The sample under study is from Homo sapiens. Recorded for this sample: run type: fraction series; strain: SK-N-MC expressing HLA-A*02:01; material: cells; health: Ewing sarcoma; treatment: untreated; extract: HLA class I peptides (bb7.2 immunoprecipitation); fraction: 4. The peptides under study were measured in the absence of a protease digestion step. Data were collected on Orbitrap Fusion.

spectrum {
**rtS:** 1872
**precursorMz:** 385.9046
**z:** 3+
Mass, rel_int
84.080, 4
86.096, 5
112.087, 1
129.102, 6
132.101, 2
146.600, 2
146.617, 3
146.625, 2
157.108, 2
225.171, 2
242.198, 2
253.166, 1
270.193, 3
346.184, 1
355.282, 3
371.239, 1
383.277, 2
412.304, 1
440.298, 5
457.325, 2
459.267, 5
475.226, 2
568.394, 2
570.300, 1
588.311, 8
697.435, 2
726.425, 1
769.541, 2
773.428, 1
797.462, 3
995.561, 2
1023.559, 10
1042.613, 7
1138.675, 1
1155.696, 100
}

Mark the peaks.
132.10 -> y1 +L, 459.27 -> y4 +GRN, 588.31 -> y5 +E, 773.43 -> y7 +GK, 270.19 -> b2 +RL, 383.28 -> b3 +I, 440.30 -> b4 +G, 568.39 -> b5 +K, 697.44 -> b6 +E, 570.30 -> y5-H2O, 253.17 -> b2-NH3, 242.20 -> a2, 355.28 -> a3, 412.30 -> a4, 1155.70 -> precursor, 84.08 -> immonium K-NH3, 86.10 -> immonium L/I, 112.09 -> immonium R-NH3

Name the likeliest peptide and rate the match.
RLIGKEGRNL
Estimated confidence: almost certain

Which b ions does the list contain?
b2, b3, b4, b5 and b6.

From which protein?
Insulin-like growth factor 2 mRNA-binding protein 1 (IGF2BP1, Q9NZI8), residues 290 to 299 (other genes whose proteins hold it: 2).

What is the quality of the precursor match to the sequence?
With a calculated m/z of 385.9034, the error comes to +3.1 ppm.